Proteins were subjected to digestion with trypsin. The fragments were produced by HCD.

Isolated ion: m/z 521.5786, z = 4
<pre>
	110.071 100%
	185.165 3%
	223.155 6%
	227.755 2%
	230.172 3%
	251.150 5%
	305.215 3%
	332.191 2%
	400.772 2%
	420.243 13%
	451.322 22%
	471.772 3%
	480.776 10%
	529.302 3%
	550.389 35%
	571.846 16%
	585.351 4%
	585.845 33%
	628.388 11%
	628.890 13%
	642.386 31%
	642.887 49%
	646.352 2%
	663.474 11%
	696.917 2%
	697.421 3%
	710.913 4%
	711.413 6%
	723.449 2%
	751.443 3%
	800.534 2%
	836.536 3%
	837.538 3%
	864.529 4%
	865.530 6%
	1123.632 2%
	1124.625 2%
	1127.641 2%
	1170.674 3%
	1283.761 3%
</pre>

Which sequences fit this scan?
[TMTpro]-DSRPLSPILHIVK[TMTpro], 0.99

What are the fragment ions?
H immonium (110.071), b9++ iso1 (642.887), y2 (550.389), b8++ (585.845), b9++ (642.386), y1 (451.322), b1 (420.243), y3 (663.474), b6++ (480.776), b10++ iso1 (711.413), internal LH-CO (223.155), internal LH (251.150), b10++ (710.913), b8 (1170.674), b9 (1283.761), b6-H2O++ (471.772), y5+++ (305.215), b7++ (529.302), y4 (800.534), b3-NH3 (646.352), y4++ (400.772), b3++ (332.191)